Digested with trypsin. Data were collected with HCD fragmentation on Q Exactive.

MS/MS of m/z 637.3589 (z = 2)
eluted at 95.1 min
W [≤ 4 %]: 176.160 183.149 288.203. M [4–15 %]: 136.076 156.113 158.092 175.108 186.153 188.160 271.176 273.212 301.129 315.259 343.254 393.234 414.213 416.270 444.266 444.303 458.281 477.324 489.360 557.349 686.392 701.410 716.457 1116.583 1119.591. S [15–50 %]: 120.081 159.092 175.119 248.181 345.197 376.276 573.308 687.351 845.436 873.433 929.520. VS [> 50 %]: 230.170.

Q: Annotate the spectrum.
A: 175.12: y1 +R | 288.20: y2 +L | 701.41: y6 | 929.52: y8 +VE | 345.20: b1 +[TMT6plex]-D | 444.27: b2 +V | 573.31: b3 +E | 687.35: b5 +GG | 873.43: b6 +W | 158.09: y1-NH3 | 271.18: y2-NH3 | 416.27: a2 | 845.44: a6 | 301.13: internal GGW | 414.21: internal GGWL | 159.09: immonium W | 230.17: whole tag

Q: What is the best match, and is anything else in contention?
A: [TMT6plex]-DVEGGWLLR
Match confidence: high

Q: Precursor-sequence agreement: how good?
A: Against the calculated m/z of 637.3587, the error is +0.3 ppm.